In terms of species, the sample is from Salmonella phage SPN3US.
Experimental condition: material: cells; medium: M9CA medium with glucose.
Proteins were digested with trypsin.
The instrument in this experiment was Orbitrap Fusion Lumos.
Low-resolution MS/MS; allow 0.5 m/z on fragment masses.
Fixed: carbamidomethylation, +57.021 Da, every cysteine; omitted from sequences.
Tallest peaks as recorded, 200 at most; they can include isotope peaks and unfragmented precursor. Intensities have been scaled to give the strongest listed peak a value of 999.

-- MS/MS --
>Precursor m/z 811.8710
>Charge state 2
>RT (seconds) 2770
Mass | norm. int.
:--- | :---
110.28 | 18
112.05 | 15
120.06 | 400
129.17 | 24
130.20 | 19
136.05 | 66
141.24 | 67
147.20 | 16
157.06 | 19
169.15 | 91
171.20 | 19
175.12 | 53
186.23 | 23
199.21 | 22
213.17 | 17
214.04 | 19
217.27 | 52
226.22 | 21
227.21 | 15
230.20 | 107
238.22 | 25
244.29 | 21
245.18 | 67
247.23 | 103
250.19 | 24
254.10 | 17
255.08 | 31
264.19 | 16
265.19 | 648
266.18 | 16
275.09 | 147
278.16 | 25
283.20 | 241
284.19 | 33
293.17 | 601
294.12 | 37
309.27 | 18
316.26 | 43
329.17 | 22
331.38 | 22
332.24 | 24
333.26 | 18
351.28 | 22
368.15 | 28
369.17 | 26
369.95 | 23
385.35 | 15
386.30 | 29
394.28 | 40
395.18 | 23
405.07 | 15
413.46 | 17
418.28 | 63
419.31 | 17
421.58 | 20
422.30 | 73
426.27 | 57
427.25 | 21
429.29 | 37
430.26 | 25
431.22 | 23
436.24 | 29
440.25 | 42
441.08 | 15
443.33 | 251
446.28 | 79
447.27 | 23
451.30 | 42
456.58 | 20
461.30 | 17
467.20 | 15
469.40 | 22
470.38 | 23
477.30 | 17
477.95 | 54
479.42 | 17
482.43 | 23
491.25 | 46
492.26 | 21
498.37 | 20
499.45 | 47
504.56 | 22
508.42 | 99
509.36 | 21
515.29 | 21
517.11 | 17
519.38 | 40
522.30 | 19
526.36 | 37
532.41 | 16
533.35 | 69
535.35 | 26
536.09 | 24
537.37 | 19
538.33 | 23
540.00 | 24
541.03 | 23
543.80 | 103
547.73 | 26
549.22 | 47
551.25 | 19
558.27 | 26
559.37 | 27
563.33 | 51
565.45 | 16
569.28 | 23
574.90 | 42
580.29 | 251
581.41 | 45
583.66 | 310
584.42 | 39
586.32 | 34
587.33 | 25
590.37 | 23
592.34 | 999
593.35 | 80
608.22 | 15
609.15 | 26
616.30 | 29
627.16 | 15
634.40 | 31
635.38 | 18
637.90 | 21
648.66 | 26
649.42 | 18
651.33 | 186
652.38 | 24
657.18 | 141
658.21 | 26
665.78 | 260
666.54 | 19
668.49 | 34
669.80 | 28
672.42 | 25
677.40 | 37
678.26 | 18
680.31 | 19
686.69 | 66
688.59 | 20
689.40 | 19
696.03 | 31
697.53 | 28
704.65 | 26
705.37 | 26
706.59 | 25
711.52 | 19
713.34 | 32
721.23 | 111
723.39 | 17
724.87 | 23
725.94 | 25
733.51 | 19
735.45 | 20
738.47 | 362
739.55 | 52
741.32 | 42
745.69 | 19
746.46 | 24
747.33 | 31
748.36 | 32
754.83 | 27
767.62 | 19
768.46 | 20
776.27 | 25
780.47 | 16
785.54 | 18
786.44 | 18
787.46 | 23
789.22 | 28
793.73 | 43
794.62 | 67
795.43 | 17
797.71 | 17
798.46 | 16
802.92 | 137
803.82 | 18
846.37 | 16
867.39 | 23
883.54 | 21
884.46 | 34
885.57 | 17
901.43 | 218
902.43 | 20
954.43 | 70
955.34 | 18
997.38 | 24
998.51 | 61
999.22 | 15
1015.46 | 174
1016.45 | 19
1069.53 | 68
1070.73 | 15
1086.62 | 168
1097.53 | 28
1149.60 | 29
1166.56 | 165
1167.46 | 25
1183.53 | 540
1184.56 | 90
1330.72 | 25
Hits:
1) EYFPANYSAHGRPN - almost certain
PTMs: none | Error: +0.1 ppm | Share of listed intensity explained: 57% | Bonds covered: 11 of 13 | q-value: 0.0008 | Residues whose order the peaks leave open: E1-Y2, P13-N14
Peak labels:
- immonium F, 120.06
- immonium Y, 136.05
- y2, 230.20
- a2, 265.19
- b2-18, 275.09
- b2, 293.17
- y3, 386.30
- y4-17, 426.27
- y4-17 13C, 427.25
- b3, 440.25
- b3 13C, 441.08
- y4, 443.33
- y9^2, 508.42
- y10^2, 543.80
- y5-17, 563.33
- y5, 580.29
- y5 13C, 581.41
- b5-18, 590.37
- y11^2, 592.34
- y6, 651.33
- y6 13C, 652.38
- y12^2, 665.78
- b6-17, 705.37
- y7, 738.47
- y7 13C, 739.55
- prec-18^2, 802.92
- b7-18, 867.39
- y8-17, 884.46
- y8-17 13C, 885.57
- y8, 901.43
- y8 13C, 902.43
- b8-18, 954.43
- y9-17, 998.51
- y9, 1015.46
- y9 13C, 1016.45
- y10-17, 1069.53
- y10-17 13C, 1070.73
- y10, 1086.62
- y11-17, 1166.56
- y11-17 13C, 1167.46
- y11, 1183.53
- y11 13C, 1184.56
- y12, 1330.72